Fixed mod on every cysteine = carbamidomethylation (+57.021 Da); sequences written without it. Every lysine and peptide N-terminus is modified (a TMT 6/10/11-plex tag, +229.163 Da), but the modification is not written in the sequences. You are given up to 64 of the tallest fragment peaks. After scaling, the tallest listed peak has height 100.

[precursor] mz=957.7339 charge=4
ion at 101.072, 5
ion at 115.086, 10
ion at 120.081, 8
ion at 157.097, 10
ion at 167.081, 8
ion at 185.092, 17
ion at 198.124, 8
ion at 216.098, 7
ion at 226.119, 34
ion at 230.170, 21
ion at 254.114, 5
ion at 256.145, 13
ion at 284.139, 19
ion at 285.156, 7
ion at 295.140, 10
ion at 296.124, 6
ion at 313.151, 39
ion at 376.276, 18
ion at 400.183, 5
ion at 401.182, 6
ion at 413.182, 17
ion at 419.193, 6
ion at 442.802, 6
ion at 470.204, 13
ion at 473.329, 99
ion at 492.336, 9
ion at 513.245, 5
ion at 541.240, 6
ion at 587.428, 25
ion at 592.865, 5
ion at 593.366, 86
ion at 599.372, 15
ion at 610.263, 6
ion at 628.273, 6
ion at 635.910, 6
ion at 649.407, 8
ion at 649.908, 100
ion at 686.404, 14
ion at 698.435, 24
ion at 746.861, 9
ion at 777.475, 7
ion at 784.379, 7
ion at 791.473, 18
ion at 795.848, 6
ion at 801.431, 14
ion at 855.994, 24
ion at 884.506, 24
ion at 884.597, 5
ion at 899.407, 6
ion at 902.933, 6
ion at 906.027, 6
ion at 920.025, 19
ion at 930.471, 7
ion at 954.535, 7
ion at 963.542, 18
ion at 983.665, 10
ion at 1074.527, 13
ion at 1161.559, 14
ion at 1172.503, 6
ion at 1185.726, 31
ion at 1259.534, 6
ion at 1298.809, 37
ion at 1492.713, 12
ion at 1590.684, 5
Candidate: KPSLVSDLPWEGASPQSPSFSGSEDSGS[Phospho]PK - very high, 98%
PTMs: phosphorylation on S28 | Calculated monoisotopic mass: 3826.8911 Da | Precursor mass error: +4.0 ppm | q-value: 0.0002 | Neutral mass: 3826.906 Da
Ion assignments:
| m/z | ion |
|---|---|
| 376.276 | y1+ |
| 473.329 | y2+ |
| 784.379 | y5+ |
| 899.407 | y6+ |
| 1172.503 | y9+ |
| 1259.534 | y10+ |
| 1590.684 | y13+ |
| 795.848 | y13++ |
| 587.428 | b1+ |
| 884.597 | b4+ |
| 442.802 | b4++ |
| 983.665 | b5+ |
| 492.336 | b5++ |
| 1185.726 | b7+ |
| 593.366 | b7++ |
| 1298.809 | b8+ |
| 649.908 | b8++ |
| 698.435 | b9++ |
| 791.473 | b10++ |
| 855.994 | b11++ |
| 884.506 | b12++ |
| 920.025 | b13++ |
| 963.542 | b14++ |
| 599.372 | y4-H3PO4+ |
| 686.404 | y5-H3PO4+ |
| 801.431 | y6-H3PO4+ |
| 930.471 | y7-H3PO4+ |
| 1074.527 | y9-H3PO4+ |
| 1161.559 | y10-H3PO4+ |
| 1492.713 | y13-H3PO4+ |
| 746.861 | y13-H3PO4++ |
| 902.933 | y16-H3PO4++ |
| 954.535 | b14-H2O++ |
| 157.097 | internal-PS-CO |
| 167.081 | internal-PS-H2O |
| 185.092 | internal-PS |
| 198.124 | internal-PQ-CO |
| 216.098 | internal-QS |
| 226.119 | internal-PQ |
| 256.145 | internal-PW-CO |
| 284.139 | internal-PW |
| 295.140 | internal-SPQ-H2O |
| 313.151 | internal-SPQ |
| 400.183 | internal-SPQS |
| 413.182 | internal-PWE |
| 419.193 | internal-SPSF |
| 470.204 | internal-PWEG |
| 541.240 | internal-PWEGA |
| 628.273 | internal-PWEGAS |
| 101.072 | imm Q |
| 120.081 | imm F |
| 230.170 | cleaved tag |

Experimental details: Sample from Rattus norvegicus. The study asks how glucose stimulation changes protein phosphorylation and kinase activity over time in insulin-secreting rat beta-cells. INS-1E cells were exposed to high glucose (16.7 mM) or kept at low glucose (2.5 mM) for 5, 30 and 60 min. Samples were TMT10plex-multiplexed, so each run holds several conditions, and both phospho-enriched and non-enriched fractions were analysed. Conditions of this sample: strain: INS-1E; material: cell lysate; medium: Krebs-Ringer bicarbonate HEPES buffer; extract: TiO2 phosphopeptide-enriched; multiplexed conditions: high glucose 16.7 mM and low glucose 2.5 mM at 5, 30 and 60 min. Peptides were produced with trypsin as the protease. Analysis was carried out on LTQ Orbitrap Elite.